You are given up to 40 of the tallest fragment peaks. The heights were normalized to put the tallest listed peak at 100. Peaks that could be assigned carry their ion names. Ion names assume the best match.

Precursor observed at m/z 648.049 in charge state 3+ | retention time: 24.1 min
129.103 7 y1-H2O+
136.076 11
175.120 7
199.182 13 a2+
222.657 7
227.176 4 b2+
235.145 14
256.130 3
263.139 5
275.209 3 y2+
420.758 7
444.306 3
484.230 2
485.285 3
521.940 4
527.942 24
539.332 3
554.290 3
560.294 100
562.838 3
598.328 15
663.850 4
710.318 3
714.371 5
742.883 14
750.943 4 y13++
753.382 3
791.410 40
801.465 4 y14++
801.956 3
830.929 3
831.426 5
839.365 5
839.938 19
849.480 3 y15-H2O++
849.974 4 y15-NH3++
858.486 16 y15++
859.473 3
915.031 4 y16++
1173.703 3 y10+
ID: LLNTLDVSQKDLDIVKK, probability 0.90
Mods: none
Molecular formula: C86H152N22O28
Explained intensity: 17%
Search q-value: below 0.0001
Species: Acididesulfobacillus acetoxydans
Order not fixed by the main ion series: L5-V7, S8-V15

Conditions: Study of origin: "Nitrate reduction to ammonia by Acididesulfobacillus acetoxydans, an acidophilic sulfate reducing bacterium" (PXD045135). The sample derives from Acididesulfobacillus acetoxydans. Experimental condition: strain: DSM 29876; material: cells; medium: anoxic basal medium with glycerol and yeast extract; time: mid-exponential phase; treatment: nitrate as electron acceptor (20 mM nitrate). Proteolytic enzyme: trypsin. For these measurements the instrument was Orbitrap Exploris 480 and fragmentation was done by HCD.